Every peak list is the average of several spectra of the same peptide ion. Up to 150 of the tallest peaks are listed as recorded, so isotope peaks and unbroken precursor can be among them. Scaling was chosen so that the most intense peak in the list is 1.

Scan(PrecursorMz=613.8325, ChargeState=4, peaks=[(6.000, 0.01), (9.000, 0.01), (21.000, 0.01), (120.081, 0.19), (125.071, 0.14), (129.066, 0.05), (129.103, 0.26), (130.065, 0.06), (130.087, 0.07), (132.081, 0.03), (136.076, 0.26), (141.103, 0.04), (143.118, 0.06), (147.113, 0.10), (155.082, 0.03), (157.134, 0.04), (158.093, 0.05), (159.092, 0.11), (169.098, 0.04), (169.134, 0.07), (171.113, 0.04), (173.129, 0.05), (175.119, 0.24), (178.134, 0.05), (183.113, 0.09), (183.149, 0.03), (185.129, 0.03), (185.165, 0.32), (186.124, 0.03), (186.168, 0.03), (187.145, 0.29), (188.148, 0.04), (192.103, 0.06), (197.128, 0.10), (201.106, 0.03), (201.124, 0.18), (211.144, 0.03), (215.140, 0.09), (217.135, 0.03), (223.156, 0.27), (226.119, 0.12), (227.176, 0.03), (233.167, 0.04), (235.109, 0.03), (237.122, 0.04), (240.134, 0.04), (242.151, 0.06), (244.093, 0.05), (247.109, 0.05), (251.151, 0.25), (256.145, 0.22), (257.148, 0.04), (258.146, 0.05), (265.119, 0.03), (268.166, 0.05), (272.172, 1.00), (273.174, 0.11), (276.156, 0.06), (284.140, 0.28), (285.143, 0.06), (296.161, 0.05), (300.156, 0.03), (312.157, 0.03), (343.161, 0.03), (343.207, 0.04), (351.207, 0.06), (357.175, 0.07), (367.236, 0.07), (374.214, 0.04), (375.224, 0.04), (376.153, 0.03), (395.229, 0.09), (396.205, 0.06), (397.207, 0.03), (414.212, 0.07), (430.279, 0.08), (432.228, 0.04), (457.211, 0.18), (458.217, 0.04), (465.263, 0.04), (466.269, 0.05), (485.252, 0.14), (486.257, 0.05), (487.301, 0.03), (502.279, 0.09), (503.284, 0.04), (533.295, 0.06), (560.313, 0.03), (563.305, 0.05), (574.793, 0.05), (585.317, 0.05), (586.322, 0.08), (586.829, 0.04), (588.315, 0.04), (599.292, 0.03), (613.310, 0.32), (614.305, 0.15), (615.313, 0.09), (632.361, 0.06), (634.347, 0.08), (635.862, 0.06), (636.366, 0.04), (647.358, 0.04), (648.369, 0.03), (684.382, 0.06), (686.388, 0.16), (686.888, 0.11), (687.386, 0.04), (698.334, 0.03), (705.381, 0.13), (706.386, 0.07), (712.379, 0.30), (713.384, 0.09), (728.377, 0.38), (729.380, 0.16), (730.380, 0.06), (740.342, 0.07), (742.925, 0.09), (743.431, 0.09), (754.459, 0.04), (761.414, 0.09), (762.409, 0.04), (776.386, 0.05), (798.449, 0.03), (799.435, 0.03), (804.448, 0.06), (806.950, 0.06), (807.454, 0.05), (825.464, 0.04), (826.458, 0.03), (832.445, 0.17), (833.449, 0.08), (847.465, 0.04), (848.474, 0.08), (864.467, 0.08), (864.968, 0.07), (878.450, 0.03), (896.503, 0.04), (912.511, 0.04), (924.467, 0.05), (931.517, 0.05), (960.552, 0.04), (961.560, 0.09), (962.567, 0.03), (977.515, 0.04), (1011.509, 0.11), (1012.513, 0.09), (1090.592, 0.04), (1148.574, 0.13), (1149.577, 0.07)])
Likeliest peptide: HIYAQVIAPNGS(+56.03)EVLVAASTVEK (0.99)
Modified residues: propionylation on S12
Formula: C110H178N28O35
Theoretical neutral mass: 2451.3009 Da
Intensity explained: 21%
Bond coverage: 13 of 22
Source protein: Large ribosomal subunit protein uL18 (rplR, P0C018)
Position in protein: 34-56
Stretches of unproven order: H1-I2, Q5-V6, P9-L15, S19-T20
Fragment ions: y1-H2O = 129.103, y1-NH3 = 130.087, immonium Y = 136.076, y1 = 147.113, a2 = 223.156, internal VAA = 242.151, b2 = 251.151, y2-H2O = 258.146, y2 = 276.156, y3 = 375.224, b3-H2O = 396.205, b3-H2O iso1 = 397.207, b3 = 414.212, b4 = 485.252, b4 iso1 = 486.257, y5 = 563.305, y6 = 634.347, a6 = 684.382, y7 = 705.381, y7 iso1 = 706.386, b6 = 712.379, b6 iso1 = 713.384, y8 = 804.448, b7 = 825.464, b7 iso1 = 826.458, b8 = 896.503

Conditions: The sample is from Escherichia coli. Precursors were fragmented using HCD.